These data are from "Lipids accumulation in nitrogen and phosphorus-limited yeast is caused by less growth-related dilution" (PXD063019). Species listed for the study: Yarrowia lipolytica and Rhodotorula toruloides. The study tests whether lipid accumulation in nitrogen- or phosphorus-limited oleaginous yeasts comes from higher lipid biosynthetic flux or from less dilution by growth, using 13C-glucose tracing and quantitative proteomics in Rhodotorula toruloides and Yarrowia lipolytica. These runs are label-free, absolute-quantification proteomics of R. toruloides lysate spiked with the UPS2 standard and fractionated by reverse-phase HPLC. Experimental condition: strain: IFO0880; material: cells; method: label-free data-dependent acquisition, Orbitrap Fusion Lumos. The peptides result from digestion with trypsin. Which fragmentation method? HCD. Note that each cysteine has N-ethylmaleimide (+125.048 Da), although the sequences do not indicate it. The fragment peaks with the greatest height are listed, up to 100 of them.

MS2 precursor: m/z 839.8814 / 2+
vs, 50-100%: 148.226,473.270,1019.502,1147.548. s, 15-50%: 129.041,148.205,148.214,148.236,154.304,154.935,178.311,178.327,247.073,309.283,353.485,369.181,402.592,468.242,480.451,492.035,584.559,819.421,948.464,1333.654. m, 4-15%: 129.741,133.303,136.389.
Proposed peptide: MDVDAQAESSTAPSAAK - 0.90
PTMs: none | Formula: C67H111N19O29S | Theoretical neutral mass: 1677.7516 Da | Mass error: -2.0 ppm | Share of listed intensity explained: 40% | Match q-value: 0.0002 | Observed mass: 1677.748 Da | Residues the ladder does not order: M1-D2, V3-A5, S9-A12, P13-K17
Ion assignments: 247.073 [b2]; 473.270 [y5]; 819.421 [y9]; 948.464 [y10]; 1019.502 [y11]; 1147.548 [y12]